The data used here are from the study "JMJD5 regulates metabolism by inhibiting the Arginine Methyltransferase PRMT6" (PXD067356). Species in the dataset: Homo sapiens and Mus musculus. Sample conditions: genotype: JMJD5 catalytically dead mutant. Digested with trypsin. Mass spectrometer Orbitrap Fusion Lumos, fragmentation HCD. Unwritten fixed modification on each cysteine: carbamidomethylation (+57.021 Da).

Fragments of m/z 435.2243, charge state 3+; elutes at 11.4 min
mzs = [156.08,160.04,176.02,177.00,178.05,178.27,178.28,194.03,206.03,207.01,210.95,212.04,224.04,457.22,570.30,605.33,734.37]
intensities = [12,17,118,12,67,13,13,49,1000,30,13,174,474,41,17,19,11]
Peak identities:
ion	m/z
y5	605.33
y6 +E	734.37
b3 +(+43.01)-RQE	457.22
b4 +L	570.30
b2-NH3++	156.08
Candidates:
* (+43.01)-RQELESENKK, 35%
* anything else, 65%
Measured neutral mass: 1302.651 Da